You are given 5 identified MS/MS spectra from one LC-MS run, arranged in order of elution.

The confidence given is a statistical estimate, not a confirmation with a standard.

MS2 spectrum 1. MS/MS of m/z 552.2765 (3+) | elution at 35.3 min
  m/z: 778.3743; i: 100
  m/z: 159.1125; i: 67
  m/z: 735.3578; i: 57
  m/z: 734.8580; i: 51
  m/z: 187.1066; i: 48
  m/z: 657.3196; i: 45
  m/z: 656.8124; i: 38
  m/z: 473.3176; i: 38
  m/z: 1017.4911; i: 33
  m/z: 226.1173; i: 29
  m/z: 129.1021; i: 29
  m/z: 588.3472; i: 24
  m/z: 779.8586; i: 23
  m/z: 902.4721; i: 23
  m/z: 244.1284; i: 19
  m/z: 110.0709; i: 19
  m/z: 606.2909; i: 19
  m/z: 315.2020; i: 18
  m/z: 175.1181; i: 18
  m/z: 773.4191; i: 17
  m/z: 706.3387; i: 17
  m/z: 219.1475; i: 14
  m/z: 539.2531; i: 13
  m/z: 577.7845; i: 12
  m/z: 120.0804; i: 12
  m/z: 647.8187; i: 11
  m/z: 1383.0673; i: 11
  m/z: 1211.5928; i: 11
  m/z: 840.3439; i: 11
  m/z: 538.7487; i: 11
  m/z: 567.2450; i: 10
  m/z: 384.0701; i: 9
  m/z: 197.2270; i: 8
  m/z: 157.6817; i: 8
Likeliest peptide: VSGVTGHDEGQN[+0.9840]GKLR
Confidence: very strong, 99%
Assignments:
  m/z: 778.3743; i: 100; id: y15 2+
  m/z: 159.1125; i: 67; id: a2
  m/z: 735.3578; i: 57; id: y14 2+ isotope
  m/z: 734.8580; i: 51; id: y14 2+
  m/z: 187.1066; i: 48; id: b2
  m/z: 657.3196; i: 45; id: y12 2+ isotope
  m/z: 656.8124; i: 38; id: y12 2+
  m/z: 473.3176; i: 38; id: y4
  m/z: 1017.4911; i: 33; id: y9
  m/z: 226.1173; i: 29; id: b3-H2O
  m/z: 129.1021; i: 29; id: unknown
  m/z: 588.3472; i: 24; id: y5
  m/z: 779.8586; i: 23; id: unknown
  m/z: 902.4721; i: 23; id: y8
  m/z: 244.1284; i: 19; id: b3
  m/z: 110.0709; i: 19; id: Imm-H
  m/z: 606.2909; i: 19; id: y11 2+
  m/z: 315.2020; i: 18; id: unknown
  m/z: 175.1181; i: 18; id: y1
  m/z: 773.4191; i: 17; id: y7
  m/z: 706.3387; i: 17; id: y13 2+
  m/z: 219.1475; i: 14; id: unknown
  m/z: 539.2531; i: 13; id: unknown
  m/z: 577.7845; i: 12; id: y10 2+
  m/z: 120.0804; i: 12; id: unknown
  m/z: 647.8187; i: 11; id: unknown
  m/z: 1383.0673; i: 11; id: unknown
  m/z: 1211.5928; i: 11; id: unknown
  m/z: 840.3439; i: 11; id: unknown
  m/z: 538.7487; i: 11; id: unknown
  m/z: 567.2450; i: 10; id: unknown
  m/z: 384.0701; i: 9; id: unknown
  m/z: 197.2270; i: 8; id: unknown
  m/z: 157.6817; i: 8; id: unknown

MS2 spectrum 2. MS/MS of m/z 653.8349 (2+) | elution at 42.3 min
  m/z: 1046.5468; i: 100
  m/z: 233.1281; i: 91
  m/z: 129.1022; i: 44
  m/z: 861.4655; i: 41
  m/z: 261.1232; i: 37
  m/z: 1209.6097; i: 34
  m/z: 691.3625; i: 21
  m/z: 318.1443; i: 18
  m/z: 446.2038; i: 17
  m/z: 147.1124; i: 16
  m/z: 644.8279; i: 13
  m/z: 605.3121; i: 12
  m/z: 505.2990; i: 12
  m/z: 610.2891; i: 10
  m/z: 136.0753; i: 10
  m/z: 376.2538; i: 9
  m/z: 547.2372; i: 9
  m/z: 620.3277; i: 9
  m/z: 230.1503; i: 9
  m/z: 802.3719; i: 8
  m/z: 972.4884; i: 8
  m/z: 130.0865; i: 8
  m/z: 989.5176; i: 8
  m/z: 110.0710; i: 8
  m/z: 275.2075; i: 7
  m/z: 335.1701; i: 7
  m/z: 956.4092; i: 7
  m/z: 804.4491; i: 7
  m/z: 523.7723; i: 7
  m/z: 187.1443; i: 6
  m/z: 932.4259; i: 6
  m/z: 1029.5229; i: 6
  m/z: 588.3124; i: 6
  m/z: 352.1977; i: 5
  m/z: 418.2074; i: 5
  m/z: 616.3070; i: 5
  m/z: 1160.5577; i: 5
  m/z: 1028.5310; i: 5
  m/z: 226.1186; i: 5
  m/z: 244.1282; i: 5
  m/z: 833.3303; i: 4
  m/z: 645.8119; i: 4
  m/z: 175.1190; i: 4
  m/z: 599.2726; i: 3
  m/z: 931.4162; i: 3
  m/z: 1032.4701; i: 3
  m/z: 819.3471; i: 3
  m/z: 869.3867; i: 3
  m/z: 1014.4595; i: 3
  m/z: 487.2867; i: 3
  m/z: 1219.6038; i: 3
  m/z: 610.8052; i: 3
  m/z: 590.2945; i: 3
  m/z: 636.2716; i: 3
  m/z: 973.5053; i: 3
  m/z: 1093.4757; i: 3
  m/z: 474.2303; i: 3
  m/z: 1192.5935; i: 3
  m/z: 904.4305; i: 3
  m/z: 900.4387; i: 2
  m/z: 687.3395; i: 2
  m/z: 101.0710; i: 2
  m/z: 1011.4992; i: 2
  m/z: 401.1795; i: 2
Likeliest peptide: PYGQGLADETKK
Confidence: very strong, 99%
Assignments:
  m/z: 1046.5468; i: 100; id: y10
  m/z: 233.1281; i: 91; id: a2
  m/z: 129.1022; i: 44; id: y1-H2O
  m/z: 861.4655; i: 41; id: y8
  m/z: 261.1232; i: 37; id: b2
  m/z: 1209.6097; i: 34; id: y11
  m/z: 691.3625; i: 21; id: y6
  m/z: 318.1443; i: 18; id: b3
  m/z: 446.2038; i: 17; id: b4
  m/z: 147.1124; i: 16; id: y1
  m/z: 644.8279; i: 13; id: p-H2O 2+
  m/z: 605.3121; i: 12; id: y11 2+
  m/z: 505.2990; i: 12; id: y4
  m/z: 610.2891; i: 10; id: unknown
  m/z: 136.0753; i: 10; id: Imm-Y
  m/z: 376.2538; i: 9; id: y3
  m/z: 547.2372; i: 9; id: unknown
  m/z: 620.3277; i: 9; id: y5
  m/z: 230.1503; i: 9; id: internal TK
  m/z: 802.3719; i: 8; id: b8
  m/z: 972.4884; i: 8; id: y9-NH3
  m/z: 130.0865; i: 8; id: y1-NH3
  m/z: 989.5176; i: 8; id: y9
  m/z: 110.0710; i: 8; id: unknown
  m/z: 275.2075; i: 7; id: y2
  m/z: 335.1701; i: 7; id: unknown
  m/z: 956.4092; i: 7; id: unknown
  m/z: 804.4491; i: 7; id: y7
  m/z: 523.7723; i: 7; id: y10 2+
  m/z: 187.1443; i: 6; id: unknown
  m/z: 932.4259; i: 6; id: unknown
  m/z: 1029.5229; i: 6; id: y10-NH3
  m/z: 588.3124; i: 6; id: a6
  m/z: 352.1977; i: 5; id: unknown
  m/z: 418.2074; i: 5; id: a4
  m/z: 616.3070; i: 5; id: b6
  m/z: 1160.5577; i: 5; id: b11
  m/z: 1028.5310; i: 5; id: y10-H2O
  m/z: 226.1186; i: 5; id: unknown
  m/z: 244.1282; i: 5; id: unknown
  m/z: 833.3303; i: 4; id: unknown
  m/z: 645.8119; i: 4; id: unknown
  m/z: 175.1190; i: 4; id: unknown
  m/z: 599.2726; i: 3; id: unknown
  m/z: 931.4162; i: 3; id: b9
  m/z: 1032.4701; i: 3; id: b10
  m/z: 819.3471; i: 3; id: unknown
  m/z: 869.3867; i: 3; id: unknown
  m/z: 1014.4595; i: 3; id: b10-H2O
  m/z: 487.2867; i: 3; id: y4-H2O
  m/z: 1219.6038; i: 3; id: unknown
  m/z: 610.8052; i: 3; id: unknown
  m/z: 590.2945; i: 3; id: unknown
  m/z: 636.2716; i: 3; id: unknown
  m/z: 973.5053; i: 3; id: unknown
  m/z: 1093.4757; i: 3; id: unknown
  m/z: 474.2303; i: 3; id: unknown
  m/z: 1192.5935; i: 3; id: y11-NH3
  m/z: 904.4305; i: 3; id: unknown
  m/z: 900.4387; i: 2; id: unknown
  m/z: 687.3395; i: 2; id: b7
  m/z: 101.0710; i: 2; id: Imm-Q
  m/z: 1011.4992; i: 2; id: unknown
  m/z: 401.1795; i: 2; id: unknown

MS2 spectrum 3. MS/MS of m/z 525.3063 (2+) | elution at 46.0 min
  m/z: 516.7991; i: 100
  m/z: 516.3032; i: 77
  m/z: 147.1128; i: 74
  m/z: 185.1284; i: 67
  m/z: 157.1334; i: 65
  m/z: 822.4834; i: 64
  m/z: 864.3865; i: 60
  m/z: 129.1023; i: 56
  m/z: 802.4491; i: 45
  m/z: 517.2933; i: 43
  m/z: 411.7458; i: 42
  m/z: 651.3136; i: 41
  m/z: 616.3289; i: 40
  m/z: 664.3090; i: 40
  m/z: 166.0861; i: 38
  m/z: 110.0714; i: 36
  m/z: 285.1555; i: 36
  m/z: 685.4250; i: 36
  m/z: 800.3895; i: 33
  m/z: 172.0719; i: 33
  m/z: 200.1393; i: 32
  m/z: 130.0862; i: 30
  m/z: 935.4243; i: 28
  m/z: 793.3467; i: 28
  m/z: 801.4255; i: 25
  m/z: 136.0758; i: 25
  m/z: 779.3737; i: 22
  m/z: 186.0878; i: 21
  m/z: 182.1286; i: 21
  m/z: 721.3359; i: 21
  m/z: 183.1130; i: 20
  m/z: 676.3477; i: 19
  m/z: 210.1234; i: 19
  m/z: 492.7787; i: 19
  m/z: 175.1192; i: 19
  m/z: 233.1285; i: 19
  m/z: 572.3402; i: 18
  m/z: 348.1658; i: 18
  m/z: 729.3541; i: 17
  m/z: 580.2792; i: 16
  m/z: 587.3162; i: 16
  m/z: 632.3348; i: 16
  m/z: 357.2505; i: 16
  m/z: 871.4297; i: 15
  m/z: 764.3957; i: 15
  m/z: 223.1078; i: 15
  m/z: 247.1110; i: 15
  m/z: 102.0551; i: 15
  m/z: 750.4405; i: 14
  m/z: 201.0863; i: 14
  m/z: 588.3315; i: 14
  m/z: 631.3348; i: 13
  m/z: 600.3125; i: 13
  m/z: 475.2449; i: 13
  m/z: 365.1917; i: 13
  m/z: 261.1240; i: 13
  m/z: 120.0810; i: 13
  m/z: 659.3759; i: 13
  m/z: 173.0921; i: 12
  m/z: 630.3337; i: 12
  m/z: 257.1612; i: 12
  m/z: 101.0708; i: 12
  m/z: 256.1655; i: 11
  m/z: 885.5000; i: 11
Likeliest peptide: QVHLNTPIK
Confidence: very strong, 99%
Assignments:
  m/z: 516.7991; i: 100; id: p-NH3 2+
  m/z: 516.3032; i: 77; id: p-H2O 2+
  m/z: 147.1128; i: 74; id: y1
  m/z: 185.1284; i: 67; id: unknown
  m/z: 157.1334; i: 65; id: unknown
  m/z: 822.4834; i: 64; id: y7
  m/z: 864.3865; i: 60; id: unknown
  m/z: 129.1023; i: 56; id: y1-H2O
  m/z: 802.4491; i: 45; id: unknown
  m/z: 517.2933; i: 43; id: unknown
  m/z: 411.7458; i: 42; id: y7 2+
  m/z: 651.3136; i: 41; id: unknown
  m/z: 616.3289; i: 40; id: unknown
  m/z: 664.3090; i: 40; id: unknown
  m/z: 166.0861; i: 38; id: unknown
  m/z: 110.0714; i: 36; id: Imm-H
  m/z: 285.1555; i: 36; id: unknown
  m/z: 685.4250; i: 36; id: y6
  m/z: 800.3895; i: 33; id: unknown
  m/z: 172.0719; i: 33; id: unknown
  m/z: 200.1393; i: 32; id: a2
  m/z: 130.0862; i: 30; id: y1-NH3
  m/z: 935.4243; i: 28; id: unknown
  m/z: 793.3467; i: 28; id: unknown
  m/z: 801.4255; i: 25; id: unknown
  m/z: 136.0758; i: 25; id: unknown
  m/z: 779.3737; i: 22; id: unknown
  m/z: 186.0878; i: 21; id: unknown
  m/z: 182.1286; i: 21; id: unknown
  m/z: 721.3359; i: 21; id: unknown
  m/z: 183.1130; i: 20; id: unknown
  m/z: 676.3477; i: 19; id: b6-NH3
  m/z: 210.1234; i: 19; id: b2-H2O
  m/z: 492.7787; i: 19; id: unknown
  m/z: 175.1192; i: 19; id: unknown
  m/z: 233.1285; i: 19; id: unknown
  m/z: 572.3402; i: 18; id: y5
  m/z: 348.1658; i: 18; id: b3-NH3
  m/z: 729.3541; i: 17; id: unknown
  m/z: 580.2792; i: 16; id: unknown
  m/z: 587.3162; i: 16; id: unknown
  m/z: 632.3348; i: 16; id: unknown
  m/z: 357.2505; i: 16; id: y3
  m/z: 871.4297; i: 15; id: unknown
  m/z: 764.3957; i: 15; id: unknown
  m/z: 223.1078; i: 15; id: unknown
  m/z: 247.1110; i: 15; id: unknown
  m/z: 102.0551; i: 15; id: unknown
  m/z: 750.4405; i: 14; id: unknown
  m/z: 201.0863; i: 14; id: unknown
  m/z: 588.3315; i: 14; id: unknown
  m/z: 631.3348; i: 13; id: unknown
  m/z: 600.3125; i: 13; id: unknown
  m/z: 475.2449; i: 13; id: unknown
  m/z: 365.1917; i: 13; id: b3
  m/z: 261.1240; i: 13; id: unknown
  m/z: 120.0810; i: 13; id: unknown
  m/z: 659.3759; i: 13; id: unknown
  m/z: 173.0921; i: 12; id: unknown
  m/z: 630.3337; i: 12; id: unknown
  m/z: 257.1612; i: 12; id: unknown
  m/z: 101.0708; i: 12; id: a1
  m/z: 256.1655; i: 11; id: unknown
  m/z: 885.5000; i: 11; id: b8-H2O

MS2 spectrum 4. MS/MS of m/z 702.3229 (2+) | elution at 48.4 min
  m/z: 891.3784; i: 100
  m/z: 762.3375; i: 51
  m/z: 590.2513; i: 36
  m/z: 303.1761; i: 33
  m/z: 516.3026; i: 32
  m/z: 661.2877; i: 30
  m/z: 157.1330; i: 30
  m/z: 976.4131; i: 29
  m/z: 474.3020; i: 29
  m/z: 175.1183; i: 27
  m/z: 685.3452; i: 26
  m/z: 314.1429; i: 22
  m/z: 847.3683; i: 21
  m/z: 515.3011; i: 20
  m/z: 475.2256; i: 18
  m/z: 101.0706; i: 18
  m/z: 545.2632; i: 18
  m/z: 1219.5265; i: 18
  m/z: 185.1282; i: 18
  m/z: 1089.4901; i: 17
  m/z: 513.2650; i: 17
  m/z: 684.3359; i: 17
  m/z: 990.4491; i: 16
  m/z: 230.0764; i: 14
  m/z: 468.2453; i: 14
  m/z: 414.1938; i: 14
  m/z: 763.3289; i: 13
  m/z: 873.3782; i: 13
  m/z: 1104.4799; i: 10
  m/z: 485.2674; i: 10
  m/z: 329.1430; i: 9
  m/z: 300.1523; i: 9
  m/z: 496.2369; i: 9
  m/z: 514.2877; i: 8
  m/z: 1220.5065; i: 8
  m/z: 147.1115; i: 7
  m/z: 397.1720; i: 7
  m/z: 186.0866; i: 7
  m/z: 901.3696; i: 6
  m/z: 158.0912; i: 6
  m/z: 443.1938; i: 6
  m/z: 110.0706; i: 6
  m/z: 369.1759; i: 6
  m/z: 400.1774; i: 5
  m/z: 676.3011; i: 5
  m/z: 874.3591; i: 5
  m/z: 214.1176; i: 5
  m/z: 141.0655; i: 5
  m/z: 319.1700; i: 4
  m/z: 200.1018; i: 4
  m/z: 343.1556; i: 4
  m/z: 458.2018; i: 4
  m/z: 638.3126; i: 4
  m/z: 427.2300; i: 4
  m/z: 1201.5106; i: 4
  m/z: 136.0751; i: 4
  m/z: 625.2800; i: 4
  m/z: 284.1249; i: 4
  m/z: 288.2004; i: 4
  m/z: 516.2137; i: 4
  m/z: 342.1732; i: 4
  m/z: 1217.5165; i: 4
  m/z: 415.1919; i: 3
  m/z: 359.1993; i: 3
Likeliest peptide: ALDNVETAN[+0.9840]GDQR
Confidence: very strong, 99%
Assignments:
  m/z: 891.3784; i: 100; id: y8
  m/z: 762.3375; i: 51; id: y7
  m/z: 590.2513; i: 36; id: y5
  m/z: 303.1761; i: 33; id: y2
  m/z: 516.3026; i: 32; id: unknown
  m/z: 661.2877; i: 30; id: y6
  m/z: 157.1330; i: 30; id: a2
  m/z: 976.4131; i: 29; id: unknown
  m/z: 474.3020; i: 29; id: unknown
  m/z: 175.1183; i: 27; id: y1
  m/z: 685.3452; i: 26; id: unknown
  m/z: 314.1429; i: 22; id: unknown
  m/z: 847.3683; i: 21; id: unknown
  m/z: 515.3011; i: 20; id: unknown
  m/z: 475.2256; i: 18; id: y4
  m/z: 101.0706; i: 18; id: Imm-Q
  m/z: 545.2632; i: 18; id: unknown
  m/z: 1219.5265; i: 18; id: y11
  m/z: 185.1282; i: 18; id: b2
  m/z: 1089.4901; i: 17; id: unknown
  m/z: 513.2650; i: 17; id: b5
  m/z: 684.3359; i: 17; id: unknown
  m/z: 990.4491; i: 16; id: y9
  m/z: 230.0764; i: 14; id: internal DN
  m/z: 468.2453; i: 14; id: unknown
  m/z: 414.1938; i: 14; id: b4
  m/z: 763.3289; i: 13; id: unknown
  m/z: 873.3782; i: 13; id: y8-H2O
  m/z: 1104.4799; i: 10; id: y10
  m/z: 485.2674; i: 10; id: a5
  m/z: 329.1430; i: 9; id: internal DNV
  m/z: 300.1523; i: 9; id: b3
  m/z: 496.2369; i: 9; id: b5-NH3
  m/z: 514.2877; i: 8; id: unknown
  m/z: 1220.5065; i: 8; id: unknown
  m/z: 147.1115; i: 7; id: unknown
  m/z: 397.1720; i: 7; id: b4-NH3
  m/z: 186.0866; i: 7; id: unknown
  m/z: 901.3696; i: 6; id: unknown
  m/z: 158.0912; i: 6; id: y1-NH3
  m/z: 443.1938; i: 6; id: unknown
  m/z: 110.0706; i: 6; id: unknown
  m/z: 369.1759; i: 6; id: unknown
  m/z: 400.1774; i: 5; id: unknown
  m/z: 676.3011; i: 5; id: unknown
  m/z: 874.3591; i: 5; id: y8-NH3
  m/z: 214.1176; i: 5; id: internal NV
  m/z: 141.0655; i: 5; id: unknown
  m/z: 319.1700; i: 4; id: unknown
  m/z: 200.1018; i: 4; id: unknown
  m/z: 343.1556; i: 4; id: unknown
  m/z: 458.2018; i: 4; id: y4-NH3
  m/z: 638.3126; i: 4; id: unknown
  m/z: 427.2300; i: 4; id: unknown
  m/z: 1201.5106; i: 4; id: y11-H2O
  m/z: 136.0751; i: 4; id: unknown
  m/z: 625.2800; i: 4; id: b6-NH3
  m/z: 284.1249; i: 4; id: unknown
  m/z: 288.2004; i: 4; id: unknown
  m/z: 516.2137; i: 4; id: unknown
  m/z: 342.1732; i: 4; id: unknown
  m/z: 1217.5165; i: 4; id: unknown
  m/z: 415.1919; i: 3; id: unknown
  m/z: 359.1993; i: 3; id: unknown

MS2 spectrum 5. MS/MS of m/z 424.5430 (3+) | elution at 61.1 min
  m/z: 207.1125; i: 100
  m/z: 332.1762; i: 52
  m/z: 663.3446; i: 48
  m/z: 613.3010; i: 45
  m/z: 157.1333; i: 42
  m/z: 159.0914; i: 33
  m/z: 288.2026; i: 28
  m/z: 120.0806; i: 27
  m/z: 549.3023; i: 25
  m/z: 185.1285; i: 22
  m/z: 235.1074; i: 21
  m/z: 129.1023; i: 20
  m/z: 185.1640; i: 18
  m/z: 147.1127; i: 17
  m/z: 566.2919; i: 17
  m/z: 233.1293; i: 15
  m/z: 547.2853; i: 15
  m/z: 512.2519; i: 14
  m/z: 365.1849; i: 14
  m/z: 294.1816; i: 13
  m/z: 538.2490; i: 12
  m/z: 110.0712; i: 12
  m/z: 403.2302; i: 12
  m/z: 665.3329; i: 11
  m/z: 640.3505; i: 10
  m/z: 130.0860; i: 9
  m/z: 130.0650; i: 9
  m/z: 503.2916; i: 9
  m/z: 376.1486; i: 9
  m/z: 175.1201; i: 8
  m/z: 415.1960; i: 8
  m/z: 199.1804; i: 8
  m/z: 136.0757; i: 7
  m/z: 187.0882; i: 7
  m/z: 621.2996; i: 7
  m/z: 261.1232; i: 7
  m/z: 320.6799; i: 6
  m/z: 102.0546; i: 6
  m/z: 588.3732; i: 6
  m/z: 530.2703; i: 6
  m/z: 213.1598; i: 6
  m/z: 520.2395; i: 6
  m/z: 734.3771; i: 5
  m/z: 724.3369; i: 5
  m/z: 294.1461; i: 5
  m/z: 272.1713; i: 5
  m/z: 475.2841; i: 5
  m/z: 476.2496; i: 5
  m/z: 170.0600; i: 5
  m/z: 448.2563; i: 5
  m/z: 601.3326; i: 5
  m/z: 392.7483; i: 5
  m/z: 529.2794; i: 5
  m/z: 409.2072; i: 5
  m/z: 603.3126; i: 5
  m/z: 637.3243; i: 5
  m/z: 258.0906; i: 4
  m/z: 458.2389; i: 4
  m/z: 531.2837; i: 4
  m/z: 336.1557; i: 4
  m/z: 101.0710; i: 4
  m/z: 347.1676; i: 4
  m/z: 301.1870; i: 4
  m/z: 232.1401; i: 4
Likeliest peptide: KPYSAWEDFK with an M+1 precursor
Confidence: very strong, 98%
Assignments:
  m/z: 207.1125; i: 100; id: unknown
  m/z: 332.1762; i: 52; id: unknown
  m/z: 663.3446; i: 48; id: unknown
  m/z: 613.3010; i: 45; id: unknown
  m/z: 157.1333; i: 42; id: unknown
  m/z: 159.0914; i: 33; id: Imm-W
  m/z: 288.2026; i: 28; id: unknown
  m/z: 120.0806; i: 27; id: Imm-F
  m/z: 549.3023; i: 25; id: unknown
  m/z: 185.1285; i: 22; id: unknown
  m/z: 235.1074; i: 21; id: unknown
  m/z: 129.1023; i: 20; id: y1-H2O
  m/z: 185.1640; i: 18; id: unknown
  m/z: 147.1127; i: 17; id: y1
  m/z: 566.2919; i: 17; id: unknown
  m/z: 233.1293; i: 15; id: unknown
  m/z: 547.2853; i: 15; id: b5
  m/z: 512.2519; i: 14; id: unknown
  m/z: 365.1849; i: 14; id: unknown
  m/z: 294.1816; i: 13; id: y2
  m/z: 538.2490; i: 12; id: y4
  m/z: 110.0712; i: 12; id: unknown
  m/z: 403.2302; i: 12; id: unknown
  m/z: 665.3329; i: 11; id: unknown
  m/z: 640.3505; i: 10; id: unknown
  m/z: 130.0860; i: 9; id: y1-NH3
  m/z: 130.0650; i: 9; id: unknown
  m/z: 503.2916; i: 9; id: unknown
  m/z: 376.1486; i: 9; id: unknown
  m/z: 175.1201; i: 8; id: unknown
  m/z: 415.1960; i: 8; id: unknown
  m/z: 199.1804; i: 8; id: unknown
  m/z: 136.0757; i: 7; id: Imm-Y
  m/z: 187.0882; i: 7; id: unknown
  m/z: 621.2996; i: 7; id: unknown
  m/z: 261.1232; i: 7; id: unknown
  m/z: 320.6799; i: 6; id: unknown
  m/z: 102.0546; i: 6; id: Imm-E
  m/z: 588.3732; i: 6; id: unknown
  m/z: 530.2703; i: 6; id: unknown
  m/z: 213.1598; i: 6; id: unknown
  m/z: 520.2395; i: 6; id: y4-H2O
  m/z: 734.3771; i: 5; id: unknown
  m/z: 724.3369; i: 5; id: y5
  m/z: 294.1461; i: 5; id: unknown
  m/z: 272.1713; i: 5; id: unknown
  m/z: 475.2841; i: 5; id: unknown
  m/z: 476.2496; i: 5; id: b4
  m/z: 170.0600; i: 5; id: unknown
  m/z: 448.2563; i: 5; id: a4
  m/z: 601.3326; i: 5; id: unknown
  m/z: 392.7483; i: 5; id: unknown
  m/z: 529.2794; i: 5; id: b5-H2O
  m/z: 409.2072; i: 5; id: y3
  m/z: 603.3126; i: 5; id: unknown
  m/z: 637.3243; i: 5; id: unknown
  m/z: 258.0906; i: 4; id: unknown
  m/z: 458.2389; i: 4; id: b4-H2O
  m/z: 531.2837; i: 4; id: unknown
  m/z: 336.1557; i: 4; id: unknown
  m/z: 101.0710; i: 4; id: unknown
  m/z: 347.1676; i: 4; id: unknown
  m/z: 301.1870; i: 4; id: unknown
  m/z: 232.1401; i: 4; id: unknown

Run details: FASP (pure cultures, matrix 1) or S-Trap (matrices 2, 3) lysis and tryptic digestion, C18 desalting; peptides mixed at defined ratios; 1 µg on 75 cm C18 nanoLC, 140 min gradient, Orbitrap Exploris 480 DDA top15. Enzyme: trypsin. Precursors were fragmented using HCD; instrument: Orbitrap Exploris 480.